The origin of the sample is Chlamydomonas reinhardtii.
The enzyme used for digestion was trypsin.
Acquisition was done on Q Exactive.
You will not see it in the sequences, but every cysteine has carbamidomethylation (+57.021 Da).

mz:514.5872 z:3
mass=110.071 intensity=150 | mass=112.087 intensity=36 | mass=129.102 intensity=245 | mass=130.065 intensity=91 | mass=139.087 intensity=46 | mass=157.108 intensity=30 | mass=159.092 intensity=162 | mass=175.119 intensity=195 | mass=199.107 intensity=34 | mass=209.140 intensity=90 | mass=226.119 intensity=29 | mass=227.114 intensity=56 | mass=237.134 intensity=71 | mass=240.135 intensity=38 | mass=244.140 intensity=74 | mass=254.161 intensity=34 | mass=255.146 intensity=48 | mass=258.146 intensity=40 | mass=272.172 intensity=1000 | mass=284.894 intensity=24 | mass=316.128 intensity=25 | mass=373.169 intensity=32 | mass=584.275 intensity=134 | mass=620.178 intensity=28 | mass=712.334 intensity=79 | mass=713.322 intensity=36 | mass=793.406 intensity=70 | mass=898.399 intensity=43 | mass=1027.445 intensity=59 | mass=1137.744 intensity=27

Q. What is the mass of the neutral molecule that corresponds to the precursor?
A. 1540.740 Da; that is (m/z − 1.00728) times 3.

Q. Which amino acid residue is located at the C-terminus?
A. Arginine, R.

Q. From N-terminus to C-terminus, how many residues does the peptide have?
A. Residue count: 13.

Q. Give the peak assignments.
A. 175.119 is y1 +R, 272.172 is y2 +P, 258.146 is y4(2+) +KD, 244.140 is b2 +SR, 584.275 is b6, 712.334 is b7 +Q, 898.399 is b8 +W, 1027.445 is b9 +E, 157.108 is y1-18, 254.161 is y2-18, 255.146 is y2-17, 227.114 is b2-17, 226.119 is b5-18(2+), 316.128 is internal-WE, 373.169 is internal-EKD, 112.087 is R-17 immonium, 159.092 is W immonium

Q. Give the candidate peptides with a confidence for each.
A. SRPAGDQWEKDPR
P(correct): 99%

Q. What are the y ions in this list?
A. y1, y2 and y4.

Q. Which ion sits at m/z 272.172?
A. That peak, m/z 272.172, is y2: the last 2 residues (PR), charge 1+.